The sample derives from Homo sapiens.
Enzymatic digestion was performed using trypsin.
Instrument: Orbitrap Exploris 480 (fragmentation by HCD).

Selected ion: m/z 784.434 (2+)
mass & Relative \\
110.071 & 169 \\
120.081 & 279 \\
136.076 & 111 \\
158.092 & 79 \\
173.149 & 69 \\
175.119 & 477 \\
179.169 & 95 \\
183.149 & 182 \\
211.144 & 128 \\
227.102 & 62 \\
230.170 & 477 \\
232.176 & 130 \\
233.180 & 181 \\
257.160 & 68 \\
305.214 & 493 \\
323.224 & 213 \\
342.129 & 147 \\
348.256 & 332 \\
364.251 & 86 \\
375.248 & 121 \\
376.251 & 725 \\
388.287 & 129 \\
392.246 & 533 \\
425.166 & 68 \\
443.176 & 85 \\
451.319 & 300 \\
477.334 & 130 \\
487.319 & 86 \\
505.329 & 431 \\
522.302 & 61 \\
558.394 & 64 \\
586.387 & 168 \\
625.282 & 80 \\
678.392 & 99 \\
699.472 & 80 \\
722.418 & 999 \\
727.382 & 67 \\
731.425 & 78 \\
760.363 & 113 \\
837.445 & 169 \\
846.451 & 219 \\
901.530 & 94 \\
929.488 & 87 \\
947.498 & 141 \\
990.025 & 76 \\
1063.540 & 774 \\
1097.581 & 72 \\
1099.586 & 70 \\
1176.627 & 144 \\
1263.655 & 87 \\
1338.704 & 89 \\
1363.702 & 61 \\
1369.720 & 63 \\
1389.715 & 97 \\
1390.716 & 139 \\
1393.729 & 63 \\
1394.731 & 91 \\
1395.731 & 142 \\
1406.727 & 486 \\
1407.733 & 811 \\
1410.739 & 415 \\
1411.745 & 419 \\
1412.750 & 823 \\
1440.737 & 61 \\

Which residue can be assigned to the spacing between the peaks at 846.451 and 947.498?
That is a gap of 101.047, so it matches threonine (T) (residue mass 101.048).

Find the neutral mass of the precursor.
Using (m/z − 1.00728) × 2, the mass is 1566.853 Da.

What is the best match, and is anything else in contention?
  [TMTpro]-SIPEDTVTFVR [very strong]

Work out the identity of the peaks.
120.081 = F immonium, 158.092 = y1-NH3, 175.119 = y1, 257.160 = y2-NH3, 305.214 = cleaved tag, 342.129 = int PED, 364.251 = a1, 392.246 = b1, 443.176 = int PEDT, 477.334 = a2, 487.319 = b2-H2O, 505.329 = b2, 522.302 = y4, 722.418 = y6, 731.425 = b4, 837.445 = y7, 846.451 = b5, 929.488 = b6-H2O, 947.498 = b6, 1063.540 = y9, 1176.627 = y10

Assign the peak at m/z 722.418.
m/z 722.418 represents y6, namely the last 6 residues (TVTFVR), charge 1+.

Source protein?
Sterol 26-hydroxylase, mitochondrial (CYP27A1, Q02318), residues 232 to 242.

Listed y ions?
y1, y4, y6, y7, y9 and y10.

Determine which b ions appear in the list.
b1, b2, b4, b5 and b6.